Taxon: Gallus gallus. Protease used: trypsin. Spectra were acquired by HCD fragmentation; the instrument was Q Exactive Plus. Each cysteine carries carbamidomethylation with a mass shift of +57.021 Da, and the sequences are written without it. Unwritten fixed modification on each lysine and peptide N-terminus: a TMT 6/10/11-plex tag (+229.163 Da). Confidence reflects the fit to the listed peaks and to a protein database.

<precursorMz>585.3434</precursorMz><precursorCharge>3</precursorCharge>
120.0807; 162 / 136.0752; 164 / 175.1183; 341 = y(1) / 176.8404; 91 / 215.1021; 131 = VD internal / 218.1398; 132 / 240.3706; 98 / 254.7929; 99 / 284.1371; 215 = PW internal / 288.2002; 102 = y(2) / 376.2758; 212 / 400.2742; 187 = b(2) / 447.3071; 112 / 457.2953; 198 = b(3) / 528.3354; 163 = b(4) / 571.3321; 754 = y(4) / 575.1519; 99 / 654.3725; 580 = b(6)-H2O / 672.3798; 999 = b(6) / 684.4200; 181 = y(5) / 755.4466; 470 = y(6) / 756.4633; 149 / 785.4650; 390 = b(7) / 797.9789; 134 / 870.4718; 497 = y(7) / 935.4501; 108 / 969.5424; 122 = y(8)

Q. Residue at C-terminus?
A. R (arginine).

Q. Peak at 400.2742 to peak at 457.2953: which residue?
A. Subtraction gives 57.0211, which matches the residue mass of glycine (G) (57.0215).

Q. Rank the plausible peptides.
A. AVGAGSLVDALPWLR - 0.99

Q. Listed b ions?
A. b2, b3, b4, b6 and b7.

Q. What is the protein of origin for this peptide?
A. Cytochrome P450 family 1 subfamily B member 1 (CYP1B1, A0A8V0XXH7), residues 241 to 255.

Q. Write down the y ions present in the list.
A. y1, y2, y4, y5, y6, y7 and y8.